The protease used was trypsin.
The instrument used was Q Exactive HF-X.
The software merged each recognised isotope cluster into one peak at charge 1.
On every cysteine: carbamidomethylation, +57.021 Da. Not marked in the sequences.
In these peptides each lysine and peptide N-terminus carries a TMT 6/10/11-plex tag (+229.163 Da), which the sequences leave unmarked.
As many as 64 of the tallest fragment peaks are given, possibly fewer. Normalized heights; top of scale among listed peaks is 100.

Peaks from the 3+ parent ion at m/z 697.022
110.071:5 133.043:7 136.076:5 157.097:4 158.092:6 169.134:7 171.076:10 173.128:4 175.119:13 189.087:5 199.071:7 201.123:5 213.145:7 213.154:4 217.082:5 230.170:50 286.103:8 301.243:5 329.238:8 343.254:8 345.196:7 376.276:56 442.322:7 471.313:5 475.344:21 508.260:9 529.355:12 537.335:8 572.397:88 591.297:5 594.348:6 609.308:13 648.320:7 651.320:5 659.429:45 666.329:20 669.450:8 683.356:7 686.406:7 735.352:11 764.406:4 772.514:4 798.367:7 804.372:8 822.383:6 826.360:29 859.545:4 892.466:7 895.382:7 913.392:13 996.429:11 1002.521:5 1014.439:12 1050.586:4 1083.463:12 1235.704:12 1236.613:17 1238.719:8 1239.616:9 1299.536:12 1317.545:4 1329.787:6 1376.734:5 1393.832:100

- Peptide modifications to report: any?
  No, none to report.

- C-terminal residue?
  Lysine (K)

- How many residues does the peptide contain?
  Peptide length = 15 residues.

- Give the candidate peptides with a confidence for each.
  1. DYTGCSTSESLSPVK (firm, 99%)

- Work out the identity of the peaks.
  376.28 → y1
475.34 → y2
572.40 → y3
659.43 → y4
772.51 → y5
859.55 → y6
345.20 → b1
508.26 → b2
609.31 → b3
666.33 → b4
826.36 → b5
913.39 → b6
1014.44 → b7
1317.55 → b10
591.30 → b3-18
648.32 → b4-18
895.38 → b6-18
996.43 → b7-18
1083.46 → b8-18
1299.54 → b10-18
798.37 → a5
171.08 → int. ST-18
173.13 → int. SL-28
189.09 → int. ST
199.07 → int. SE-18
201.12 → int. SL
217.08 → int. SE
133.04 → immonium C(cam)
136.08 → immonium Y
230.17 → cleaved tag

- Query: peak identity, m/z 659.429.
  Identity of m/z 659.429: y4 - the last 4 residues (SPVK), charge 1+.

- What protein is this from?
  Myelin protein zero-like protein 1 (MPZL1, O95297), residues 199 to 213.

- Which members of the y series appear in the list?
  y1, y2, y3, y4, y5 and y6.